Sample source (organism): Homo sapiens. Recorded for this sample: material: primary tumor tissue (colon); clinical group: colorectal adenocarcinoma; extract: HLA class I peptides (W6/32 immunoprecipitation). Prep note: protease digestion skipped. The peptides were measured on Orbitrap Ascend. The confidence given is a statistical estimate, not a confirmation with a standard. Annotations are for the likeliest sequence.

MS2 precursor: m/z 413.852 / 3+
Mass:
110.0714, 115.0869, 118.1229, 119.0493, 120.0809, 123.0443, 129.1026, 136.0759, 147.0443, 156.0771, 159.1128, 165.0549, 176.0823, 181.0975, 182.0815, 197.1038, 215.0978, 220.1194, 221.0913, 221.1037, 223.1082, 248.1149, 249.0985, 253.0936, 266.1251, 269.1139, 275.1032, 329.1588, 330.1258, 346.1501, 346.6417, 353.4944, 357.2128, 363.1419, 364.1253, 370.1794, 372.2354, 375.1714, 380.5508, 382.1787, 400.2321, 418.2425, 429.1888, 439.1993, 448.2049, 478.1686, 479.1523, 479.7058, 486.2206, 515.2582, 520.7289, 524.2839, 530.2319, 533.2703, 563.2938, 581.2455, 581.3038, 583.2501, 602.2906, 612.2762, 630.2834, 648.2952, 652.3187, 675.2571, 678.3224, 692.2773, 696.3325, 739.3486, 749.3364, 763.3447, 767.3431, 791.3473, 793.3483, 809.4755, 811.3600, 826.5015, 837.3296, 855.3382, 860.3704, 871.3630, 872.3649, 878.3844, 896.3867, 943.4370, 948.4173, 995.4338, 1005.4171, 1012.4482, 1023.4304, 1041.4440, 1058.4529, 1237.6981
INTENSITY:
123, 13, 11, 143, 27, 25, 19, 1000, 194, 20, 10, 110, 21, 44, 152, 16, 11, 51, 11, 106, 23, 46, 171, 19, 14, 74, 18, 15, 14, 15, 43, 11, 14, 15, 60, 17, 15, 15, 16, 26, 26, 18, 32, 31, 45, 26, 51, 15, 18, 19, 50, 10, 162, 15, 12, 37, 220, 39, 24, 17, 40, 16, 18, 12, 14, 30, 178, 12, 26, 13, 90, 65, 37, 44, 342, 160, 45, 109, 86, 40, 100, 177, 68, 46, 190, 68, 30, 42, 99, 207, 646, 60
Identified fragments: 182.0815: y1, 269.1139: y2, 524.2839: y4, 581.3038: y5, 696.3325: y6, 811.3600: y7, 948.4173: y8, 429.1888: b3, 215.0978: b3^2, 330.1258: b5^2, 872.3649: b7, 486.2206: b8^2, 563.2938: y5-H2O, 678.3224: y6-H2O, 793.3483: y7-H2O, 530.2319: y9-NH3^2, 275.1032: b2-NH3, 855.3382: b7-NH3, 1041.4440: b9-NH3, 520.7289: b9-H2O^2, 253.0936: internal HD, 266.1251: internal QH, 329.1588: internal DGR, 400.2321: internal GRVS, 110.0714: immonium H, 136.0759: immonium Y
Possible identities:
1. YQHDDGRVSY	99%
PTMs: none; Chemical formula: C53H74N16O19; Protein match: Glia maturation factor beta (GMFB, P60983); Residues whose order the peaks leave open: Y1-Q2